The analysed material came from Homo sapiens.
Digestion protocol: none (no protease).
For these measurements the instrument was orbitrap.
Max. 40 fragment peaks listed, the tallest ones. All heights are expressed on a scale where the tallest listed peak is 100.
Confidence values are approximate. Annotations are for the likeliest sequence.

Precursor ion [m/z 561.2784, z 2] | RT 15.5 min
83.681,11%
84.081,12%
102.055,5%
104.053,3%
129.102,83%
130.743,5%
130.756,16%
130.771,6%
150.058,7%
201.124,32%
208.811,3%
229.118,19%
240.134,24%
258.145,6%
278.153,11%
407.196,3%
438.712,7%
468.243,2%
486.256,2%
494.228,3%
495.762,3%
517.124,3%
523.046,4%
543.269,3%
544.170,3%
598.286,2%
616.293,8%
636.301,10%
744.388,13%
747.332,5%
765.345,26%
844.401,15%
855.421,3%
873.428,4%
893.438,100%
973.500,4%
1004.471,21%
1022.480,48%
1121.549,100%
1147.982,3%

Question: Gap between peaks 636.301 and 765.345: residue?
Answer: It works out to 129.044, which fits glutamate (E) (residue mass 129.043).

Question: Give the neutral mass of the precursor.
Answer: First m/z − 1.00728, then × 2: 1120.542 Da.

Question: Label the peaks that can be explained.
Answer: 150.058: y1 +M; 278.153: y2 +K; 407.196: y3 +E; 636.301: y5 +TQ; 765.345: y6 +E; 893.438: y7 +K; 1022.480: y8 +E; 229.118: b2 +VE; 486.256: b4 +KE; 844.401: b7 +TQE; 747.332: y6-H2O; 438.712: y7-NH3^2+; 1004.471: y8-H2O; 468.243: b4-H2O; 201.124: a2; 1121.549: p; 240.134: internal EK-H2O; 258.145: internal EK; 84.081: imm. K-NH3; 102.055: imm. E; 104.053: imm. M

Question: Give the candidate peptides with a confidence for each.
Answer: {"VEKETQEKM": 0.99}

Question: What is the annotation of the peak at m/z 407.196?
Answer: Peak at m/z 407.196, assigned y3: the last 3 residues (EKM), charge 1+.

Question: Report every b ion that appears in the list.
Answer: b2, b4 and b7.